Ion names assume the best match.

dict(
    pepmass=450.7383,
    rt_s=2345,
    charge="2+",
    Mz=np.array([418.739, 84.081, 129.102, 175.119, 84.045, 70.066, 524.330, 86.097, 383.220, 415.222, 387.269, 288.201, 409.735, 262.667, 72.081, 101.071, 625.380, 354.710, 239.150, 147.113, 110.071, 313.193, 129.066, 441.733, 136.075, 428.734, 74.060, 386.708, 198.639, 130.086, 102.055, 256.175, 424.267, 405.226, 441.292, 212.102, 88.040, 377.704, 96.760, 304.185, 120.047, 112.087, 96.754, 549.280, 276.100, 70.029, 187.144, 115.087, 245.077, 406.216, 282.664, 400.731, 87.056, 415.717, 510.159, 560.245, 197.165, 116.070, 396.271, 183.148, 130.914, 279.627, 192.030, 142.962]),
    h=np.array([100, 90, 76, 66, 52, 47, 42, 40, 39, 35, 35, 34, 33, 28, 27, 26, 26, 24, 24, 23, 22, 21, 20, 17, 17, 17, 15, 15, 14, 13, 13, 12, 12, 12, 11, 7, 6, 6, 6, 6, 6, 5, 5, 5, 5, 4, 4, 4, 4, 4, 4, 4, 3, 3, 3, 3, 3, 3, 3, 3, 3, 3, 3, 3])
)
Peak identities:
mz,ion
175.119,y1 +R
288.201,y2 +L
387.269,y3 +V
524.330,y4 +H
262.667,y4++
625.380,y5 +T
313.193,y5++
386.708,y6++ +M[Oxidation]
415.222,y7++ +G
129.066,b2 +AG
276.100,b3 +M[Oxidation]
304.185,y5-H2O++
354.710,y6-CH4SO++
377.704,y6-H2O++
383.220,y7-CH4SO++
406.216,y7-H2O++
212.102,b3-CH4SO
549.280,b6-CH4SO
101.071,a2
418.739,parent-CH4SO++
441.733,parent-H2O++
72.081,V immonium
74.060,T immonium
86.097,L/I immonium
110.071,H immonium
112.087,R-NH3 immonium
Peptide candidates:
#1 AGM[Oxidation]THVLR (confidence 0.99)
Modifications: oxidation on M3 | Molecular formula: C37H65N13O11S | Precursor mass error: -3.0 ppm | Explained intensity: 55% | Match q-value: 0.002 | Measured neutral mass: 899.462 Da | Order taken from the database: none

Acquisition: The sample was taken from Trichoplax sp. H2. The sample: material: whole animals. The enzyme used for digestion was trypsin. The instrument was Q Exactive, and the fragmentation method was HCD.